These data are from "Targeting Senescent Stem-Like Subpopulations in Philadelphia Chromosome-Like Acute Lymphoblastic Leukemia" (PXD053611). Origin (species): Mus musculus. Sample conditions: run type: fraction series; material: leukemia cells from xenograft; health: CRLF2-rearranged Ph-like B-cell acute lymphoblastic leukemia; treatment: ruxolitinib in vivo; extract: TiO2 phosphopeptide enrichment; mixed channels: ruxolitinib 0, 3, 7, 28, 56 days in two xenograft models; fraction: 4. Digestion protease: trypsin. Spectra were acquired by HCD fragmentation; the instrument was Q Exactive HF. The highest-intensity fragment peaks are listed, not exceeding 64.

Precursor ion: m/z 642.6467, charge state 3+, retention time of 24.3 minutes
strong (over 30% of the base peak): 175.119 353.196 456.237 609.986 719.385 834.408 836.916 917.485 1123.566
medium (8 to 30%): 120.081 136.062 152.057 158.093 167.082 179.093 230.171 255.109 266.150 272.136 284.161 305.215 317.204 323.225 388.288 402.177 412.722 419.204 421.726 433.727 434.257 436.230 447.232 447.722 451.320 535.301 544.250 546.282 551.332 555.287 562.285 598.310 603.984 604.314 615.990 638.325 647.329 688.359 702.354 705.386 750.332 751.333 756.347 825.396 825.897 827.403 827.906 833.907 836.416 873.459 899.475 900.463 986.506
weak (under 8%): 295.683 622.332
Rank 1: [TMTpro]-ERDHS[Phospho]PTPSVFNR (high)
PTMs: a TMTpro tag on the N-terminus and phosphorylation on S5; Molecular formula: C73[13C]7H126N23[15N]2O28P; Error: +3.4 ppm; Matched intensity: 61%; Source protein: Isoform 4 of Pre-mRNA 3'-end-processing factor FIP1 (Fip1l1, Q9D824-4); Organism: Mus musculus; Measured neutral mass: 1924.918 Da; Residues the ladder does not order: P6-T7, F11-N12
What each peak is:
120.081  imm F
158.093  y1-NH3
175.119  y1
266.150  internal PSV-H2O
272.136  y2-NH3
284.161  internal PSV
295.683  b2++
305.215  intact tag
353.196  b3++
412.722  b4-H2O++
419.204  y3-NH3
421.726  b4++
434.257  b1
436.230  y3
456.237  b5-H3PO4++
535.301  y4
555.287  b7-H3PO4++
562.285  y10-H3PO4++
609.986  prec-H3PO4+++
622.332  y5
647.329  b9-H3PO4++
688.359  b3-NH3
702.354  y6-NH3
705.386  b3
719.385  y6
899.475  y8-H2O
900.463  y8-NH3
917.485  y8
986.506  y9-H3PO4
1123.566  y10-H3PO4